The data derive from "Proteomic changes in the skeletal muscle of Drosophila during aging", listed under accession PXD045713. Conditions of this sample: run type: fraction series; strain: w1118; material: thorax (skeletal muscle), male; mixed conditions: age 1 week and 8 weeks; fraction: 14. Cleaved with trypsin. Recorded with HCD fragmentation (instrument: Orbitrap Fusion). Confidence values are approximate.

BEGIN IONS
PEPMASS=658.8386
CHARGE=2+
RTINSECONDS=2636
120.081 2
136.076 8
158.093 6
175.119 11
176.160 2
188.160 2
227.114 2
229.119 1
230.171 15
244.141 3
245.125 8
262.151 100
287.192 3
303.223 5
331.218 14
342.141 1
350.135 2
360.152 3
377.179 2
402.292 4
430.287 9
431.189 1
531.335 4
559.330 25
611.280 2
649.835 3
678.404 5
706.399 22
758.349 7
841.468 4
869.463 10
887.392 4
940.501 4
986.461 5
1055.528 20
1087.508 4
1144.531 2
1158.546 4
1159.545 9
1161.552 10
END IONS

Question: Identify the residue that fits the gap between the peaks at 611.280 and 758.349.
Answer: For a gap of 147.069, the match is phenylalanine (F), with residue mass 147.068.

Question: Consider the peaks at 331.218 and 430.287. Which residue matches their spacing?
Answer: Here the gap is 99.069, a match for valine (V) with its residue mass of 99.068.

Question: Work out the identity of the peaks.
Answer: 120.081: immonium F, 136.076: immonium Y, 158.093: y1-NH3, 175.119: y1, 229.119: int(VE), 230.171: intact tag, 244.141: y2-H2O, 245.125: y2-NH3, 262.151: y2, 303.223: a1, 331.218: b1, 350.135: int(YAD), 360.152: y3-NH3, 377.179: y3, 402.292: a2, 430.287: b2, 431.189: y4-NH3, 531.335: a3, 559.330: b3, 611.280: y5, 649.835: prec-H2O(2+), 678.404: a4, 706.399: b4, 758.349: y6, 841.468: a5, 869.463: b5, 887.392: y7, 940.501: b6, 986.461: y8, 1055.528: b7

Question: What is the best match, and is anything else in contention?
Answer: [+229.1629]-TVEFYADSR - high, 99%